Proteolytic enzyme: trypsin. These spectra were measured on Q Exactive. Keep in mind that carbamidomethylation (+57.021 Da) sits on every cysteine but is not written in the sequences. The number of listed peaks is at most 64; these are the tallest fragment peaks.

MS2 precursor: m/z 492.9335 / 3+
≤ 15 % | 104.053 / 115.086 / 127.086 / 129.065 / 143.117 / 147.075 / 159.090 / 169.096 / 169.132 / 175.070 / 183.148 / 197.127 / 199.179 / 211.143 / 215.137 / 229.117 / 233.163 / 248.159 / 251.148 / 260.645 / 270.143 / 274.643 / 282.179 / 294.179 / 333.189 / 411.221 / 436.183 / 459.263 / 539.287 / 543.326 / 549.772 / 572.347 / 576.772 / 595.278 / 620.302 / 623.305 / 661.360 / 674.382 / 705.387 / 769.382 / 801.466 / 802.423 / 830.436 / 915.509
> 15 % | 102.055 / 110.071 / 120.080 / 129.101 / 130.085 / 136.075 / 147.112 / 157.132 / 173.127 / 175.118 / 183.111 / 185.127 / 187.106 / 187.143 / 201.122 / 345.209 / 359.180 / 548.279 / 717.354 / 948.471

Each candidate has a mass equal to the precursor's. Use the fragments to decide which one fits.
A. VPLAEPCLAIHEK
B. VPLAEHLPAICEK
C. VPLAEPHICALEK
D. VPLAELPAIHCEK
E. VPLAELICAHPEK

Choice B, VPLAEHLPAICEK.

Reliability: 0.99
Peak assignments:
102.055  imm(E)
110.071  imm(H)
129.101  y1-H2O
130.085  y1-NH3
147.112  y1
169.132  a2
197.127  b2
282.179  int. PLA
359.180  y6^2+
411.221  int. PLAE
436.183  y3
548.279  int. PLAEH
620.302  y5
661.360  int. PLAEHL
717.354  y6
830.436  y7